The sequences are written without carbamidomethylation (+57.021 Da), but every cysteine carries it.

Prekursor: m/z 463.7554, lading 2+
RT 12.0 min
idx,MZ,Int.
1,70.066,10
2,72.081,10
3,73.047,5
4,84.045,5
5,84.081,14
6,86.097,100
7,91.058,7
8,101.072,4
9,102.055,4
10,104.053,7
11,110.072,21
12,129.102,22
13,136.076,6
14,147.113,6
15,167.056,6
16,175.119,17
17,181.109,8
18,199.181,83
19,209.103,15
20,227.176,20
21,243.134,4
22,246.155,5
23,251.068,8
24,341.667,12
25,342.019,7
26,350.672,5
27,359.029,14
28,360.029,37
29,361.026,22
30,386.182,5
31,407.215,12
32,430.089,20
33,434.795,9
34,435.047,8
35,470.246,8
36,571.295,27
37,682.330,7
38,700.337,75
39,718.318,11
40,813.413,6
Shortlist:
#1 LIETSHAR [near certain]
Calculated mass: 925.4981 Da; Matched intensity: 65%; Cleavages seen: 6 of 7; Precursor neutral mass: 925.496 Da
Peak assignments: y1 +R at 175.12; y2 +A at 246.16; y4 +SH at 470.25; y5 +T at 571.30; y6 +E at 700.34; y6++ at 350.67; y7 +I at 813.41; y7++ at 407.22; b2 +LI at 227.18; y6-H2O at 682.33; y6-H2O++ at 341.67; a2 at 199.18; internal HA-CO at 181.11; internal HA at 209.10; internal IE at 243.13; E-H2O immonium at 84.05; L/I immonium at 86.10; E immonium at 102.06; H immonium at 110.07

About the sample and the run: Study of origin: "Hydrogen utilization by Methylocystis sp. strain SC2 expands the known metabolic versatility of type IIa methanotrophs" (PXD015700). Sample: Methylocystis hydrogenophila. Sample conditions: strain: SC2; material: cells. Peptides were produced with trypsin as the protease. MS instrument: Q Exactive.